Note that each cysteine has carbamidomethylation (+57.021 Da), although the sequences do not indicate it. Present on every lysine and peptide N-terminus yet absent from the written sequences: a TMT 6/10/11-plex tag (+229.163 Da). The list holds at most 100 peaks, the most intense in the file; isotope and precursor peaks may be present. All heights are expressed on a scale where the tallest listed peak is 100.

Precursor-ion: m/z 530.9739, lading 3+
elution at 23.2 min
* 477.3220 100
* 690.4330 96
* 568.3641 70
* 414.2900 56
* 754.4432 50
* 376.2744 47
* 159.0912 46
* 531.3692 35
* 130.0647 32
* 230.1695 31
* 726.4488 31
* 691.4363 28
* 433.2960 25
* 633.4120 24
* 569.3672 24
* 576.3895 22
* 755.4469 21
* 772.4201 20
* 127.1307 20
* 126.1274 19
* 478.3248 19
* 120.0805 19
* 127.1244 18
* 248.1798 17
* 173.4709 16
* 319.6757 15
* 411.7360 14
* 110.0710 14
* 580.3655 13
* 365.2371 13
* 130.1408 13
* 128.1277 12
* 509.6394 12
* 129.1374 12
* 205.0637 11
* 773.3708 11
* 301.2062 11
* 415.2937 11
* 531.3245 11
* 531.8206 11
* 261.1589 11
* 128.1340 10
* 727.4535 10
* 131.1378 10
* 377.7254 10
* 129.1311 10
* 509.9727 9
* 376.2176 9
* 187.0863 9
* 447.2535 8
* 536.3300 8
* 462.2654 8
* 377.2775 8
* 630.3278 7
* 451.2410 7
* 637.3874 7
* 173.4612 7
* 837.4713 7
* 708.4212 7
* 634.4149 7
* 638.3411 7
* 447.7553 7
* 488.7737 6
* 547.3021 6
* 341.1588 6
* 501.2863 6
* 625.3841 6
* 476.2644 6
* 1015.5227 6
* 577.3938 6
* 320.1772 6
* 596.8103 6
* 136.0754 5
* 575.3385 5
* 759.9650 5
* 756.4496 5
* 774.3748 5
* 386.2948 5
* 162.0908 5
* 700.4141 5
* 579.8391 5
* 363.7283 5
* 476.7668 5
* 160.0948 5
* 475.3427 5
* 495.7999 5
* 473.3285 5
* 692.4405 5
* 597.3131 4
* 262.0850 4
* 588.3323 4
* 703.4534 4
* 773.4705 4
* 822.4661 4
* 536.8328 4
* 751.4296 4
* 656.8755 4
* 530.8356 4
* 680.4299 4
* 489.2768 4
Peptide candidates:
1. ALPGWM(ox)GGVTK	secure
Mods: oxidation on M6 | Molecular formula: C67[13C]8H121N15[15N]2O18S | Mass error: -0.4 ppm | Matched intensity: 64% | Protein's organism: Chaetomium thermophilum | Neutral mass: 1589.900 Da | Residues the ladder does not order: P3-G4
Fragment assignments: reporter at 126.13, reporter at 127.12, reporter at 127.13, reporter at 128.13, reporter at 128.13, reporter at 129.13, reporter at 129.14, reporter at 130.14, reporter at 131.14, immonium W at 159.09, immonium W+i at 160.09, internal M(ox)G at 205.06, tag ion at 230.17, internal M(ox)GG at 262.09, b1 at 301.21, internal PGW at 341.16, y1 at 376.27, y1+i at 377.28, a2 at 386.29, b2 at 414.29, b2+i at 415.29, y2 at 477.32, y2+i at 478.32, parent-64^3 at 509.64, parent-64^3+i at 509.97, b4 at 568.36, b4+i at 569.37, y3 at 576.39, y3+i at 577.39, y4 at 633.41, y4+i at 634.41, y5 at 690.43, y5+i at 691.44, y5+2i at 692.44, a5 at 726.45, a5+i at 727.45, b5 at 754.44, b5+i at 755.45, b5+2i at 756.45, y6-64 at 773.47, y6 at 837.47, b8 at 1015.52

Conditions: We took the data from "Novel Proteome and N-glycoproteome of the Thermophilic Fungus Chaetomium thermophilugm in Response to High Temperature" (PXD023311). Source organism: Thermochaetoides thermophila. Experimental condition: strain: CGMCC 3.17990; material: mycelium; medium: CCM medium; time: 3 days growth; temperature: 30, 50 and 55 °C mixed in one TMT set; fraction: 7. The protease here was trypsin. Measured on Q Exactive Plus (HCD).